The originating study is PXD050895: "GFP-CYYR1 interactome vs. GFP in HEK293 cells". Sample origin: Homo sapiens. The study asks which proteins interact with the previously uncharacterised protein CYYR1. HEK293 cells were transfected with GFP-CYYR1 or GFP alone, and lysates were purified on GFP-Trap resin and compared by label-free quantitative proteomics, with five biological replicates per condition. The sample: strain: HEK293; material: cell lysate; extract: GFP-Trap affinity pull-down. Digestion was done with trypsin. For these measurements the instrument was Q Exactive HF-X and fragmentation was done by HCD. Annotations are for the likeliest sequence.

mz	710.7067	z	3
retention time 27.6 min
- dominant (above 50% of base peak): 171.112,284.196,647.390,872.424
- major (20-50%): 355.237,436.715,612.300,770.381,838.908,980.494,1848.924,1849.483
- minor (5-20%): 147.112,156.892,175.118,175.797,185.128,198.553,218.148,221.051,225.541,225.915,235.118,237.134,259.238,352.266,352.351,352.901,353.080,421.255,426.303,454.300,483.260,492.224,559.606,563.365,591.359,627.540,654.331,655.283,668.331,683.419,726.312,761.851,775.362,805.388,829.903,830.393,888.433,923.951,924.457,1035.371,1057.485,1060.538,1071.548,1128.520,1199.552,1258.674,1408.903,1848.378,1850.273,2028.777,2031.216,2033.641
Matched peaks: {"y1 +K": 147.112, "y2 +A": 218.148, "y4 +QH": 483.260, "y5 +E": 612.300, "y6 +Y": 775.362, "y7 +P": 872.424, "y7++": 436.715, "y9 +GQ": 1057.485, "y10 +A": 1128.520, "y11 +A": 1199.552, "y14++ +PDK": 770.381, "y15++ +H": 838.908, "y16++ +V": 888.433, "y17++ +A": 923.951, "y18++ +L": 980.494, "b2 +AV": 171.112, "b3 +L": 284.196, "b4 +A": 355.237, "b5 +V": 454.300, "b6 +H": 591.359, "b13": 1258.674, "y8-NH3++": 492.224, "y14-NH3++": 761.851, "y15-H2O++": 829.903, "y15-NH3++": 830.393, "a5": 426.303, "a6": 563.365, "int(LA)": 185.128, "int(HP)": 235.118, "int(VH)": 237.134, "int(LAVH)": 421.255, "int(PYEQH)": 655.283, "int(PYEQHA)": 726.312, "y17++ isotope": 924.457}
Call: AVLAVHPDKAAGQPYEQHAK (0.99)
Mass error: -1.6 ppm | Matched intensity: 65% | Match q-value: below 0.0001 | Protein match: Cyclin-G-associated kinase (GAK, O14976) | Protein's organism: Homo sapiens | Precursor neutral mass: 2129.098 Da | Order not shown by the fragments: A1-V2, P7-K9, G12-Q13, Q17-H18